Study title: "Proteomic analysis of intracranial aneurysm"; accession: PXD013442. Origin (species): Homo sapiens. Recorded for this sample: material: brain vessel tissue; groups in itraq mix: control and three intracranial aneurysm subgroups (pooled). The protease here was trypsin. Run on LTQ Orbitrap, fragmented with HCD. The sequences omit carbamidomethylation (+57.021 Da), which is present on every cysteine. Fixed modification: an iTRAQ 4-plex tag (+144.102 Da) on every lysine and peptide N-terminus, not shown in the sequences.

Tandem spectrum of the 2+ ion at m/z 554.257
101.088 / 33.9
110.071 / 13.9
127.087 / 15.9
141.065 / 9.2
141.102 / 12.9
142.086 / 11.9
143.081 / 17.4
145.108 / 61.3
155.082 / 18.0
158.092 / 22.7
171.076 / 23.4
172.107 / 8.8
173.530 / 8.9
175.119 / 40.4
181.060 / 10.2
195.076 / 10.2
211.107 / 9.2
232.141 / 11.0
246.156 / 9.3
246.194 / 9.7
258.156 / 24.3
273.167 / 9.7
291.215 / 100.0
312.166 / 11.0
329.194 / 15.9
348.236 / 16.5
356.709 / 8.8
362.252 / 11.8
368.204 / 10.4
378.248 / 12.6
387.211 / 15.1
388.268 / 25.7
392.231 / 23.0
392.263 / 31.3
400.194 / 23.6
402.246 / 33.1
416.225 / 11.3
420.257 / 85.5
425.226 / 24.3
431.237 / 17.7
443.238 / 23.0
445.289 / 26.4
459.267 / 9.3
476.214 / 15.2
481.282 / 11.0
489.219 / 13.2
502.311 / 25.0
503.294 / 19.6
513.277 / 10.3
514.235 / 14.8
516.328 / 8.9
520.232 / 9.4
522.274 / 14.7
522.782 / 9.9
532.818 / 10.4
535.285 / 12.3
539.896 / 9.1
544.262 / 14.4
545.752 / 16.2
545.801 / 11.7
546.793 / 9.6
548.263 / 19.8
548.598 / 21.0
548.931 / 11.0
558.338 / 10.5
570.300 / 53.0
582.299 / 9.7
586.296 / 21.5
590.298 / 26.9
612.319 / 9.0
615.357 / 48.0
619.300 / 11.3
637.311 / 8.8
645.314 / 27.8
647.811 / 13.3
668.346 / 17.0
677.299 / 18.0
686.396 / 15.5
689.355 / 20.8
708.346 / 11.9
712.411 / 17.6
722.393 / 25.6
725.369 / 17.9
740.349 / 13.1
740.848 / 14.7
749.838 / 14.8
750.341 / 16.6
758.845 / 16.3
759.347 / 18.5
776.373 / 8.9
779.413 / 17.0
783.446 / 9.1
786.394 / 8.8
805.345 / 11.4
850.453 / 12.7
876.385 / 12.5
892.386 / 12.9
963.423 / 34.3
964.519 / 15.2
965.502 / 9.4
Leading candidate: SACGVCPGR - 90%
Modifications: only the fixed ones; Formula: C40[13C]3H74N15[15N]O14S2; Intensity explained: 14%; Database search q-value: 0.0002; From protein: Large ribosomal subunit protein eL34 (RPL34, P49207); Species: Homo sapiens; Stretches of unproven order: none
Fragment assignments: 145.11 -> intact tag, 158.09 -> y1-NH3, 175.12 -> y1, 232.14 -> b1, 312.17 -> y3-NH3, 329.19 -> y3, 489.22 -> y4, 520.23 -> b4, 545.75 -> precursor-NH3^2, 619.30 -> b5, 645.31 -> y6, 805.35 -> y7, 876.39 -> b7